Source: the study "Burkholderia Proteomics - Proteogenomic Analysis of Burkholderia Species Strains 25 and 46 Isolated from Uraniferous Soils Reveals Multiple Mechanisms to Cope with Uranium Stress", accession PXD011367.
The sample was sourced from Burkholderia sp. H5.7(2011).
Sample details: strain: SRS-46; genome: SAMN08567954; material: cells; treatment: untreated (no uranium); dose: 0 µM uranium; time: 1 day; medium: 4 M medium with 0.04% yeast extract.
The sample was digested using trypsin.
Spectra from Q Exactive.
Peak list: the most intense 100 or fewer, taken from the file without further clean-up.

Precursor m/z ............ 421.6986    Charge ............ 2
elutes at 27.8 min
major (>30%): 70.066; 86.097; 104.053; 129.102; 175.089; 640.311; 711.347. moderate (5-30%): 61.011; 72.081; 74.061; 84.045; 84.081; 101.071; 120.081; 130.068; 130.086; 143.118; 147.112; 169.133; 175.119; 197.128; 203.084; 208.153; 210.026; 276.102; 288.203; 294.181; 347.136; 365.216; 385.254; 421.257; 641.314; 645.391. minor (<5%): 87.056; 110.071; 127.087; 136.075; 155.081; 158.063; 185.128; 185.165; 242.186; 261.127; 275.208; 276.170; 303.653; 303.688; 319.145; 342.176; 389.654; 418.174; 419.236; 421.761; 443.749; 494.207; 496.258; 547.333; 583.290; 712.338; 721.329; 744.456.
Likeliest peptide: MAGSMAFK, 0.99
Modifications: none | Molecular formula: C36H59N9O10S2 | Matched intensity: 55% | Cleavages seen: 7 of 7 | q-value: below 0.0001 | Measured neutral mass: 841.383 Da | Residues whose order the peaks leave open: none
Identified fragments:
147.112,y1
294.181,y2
365.216,y3
496.258,y4
583.290,y5
640.311,y6
711.347,y7
203.084,b2
347.136,b4
129.102,y1-18
130.086,y1-17
276.170,y2-18
175.089,a2
319.145,a4
276.102,internal-GSM
84.081,imm. K-17
104.053,imm. M
120.081,imm. F
641.314,y6 M+1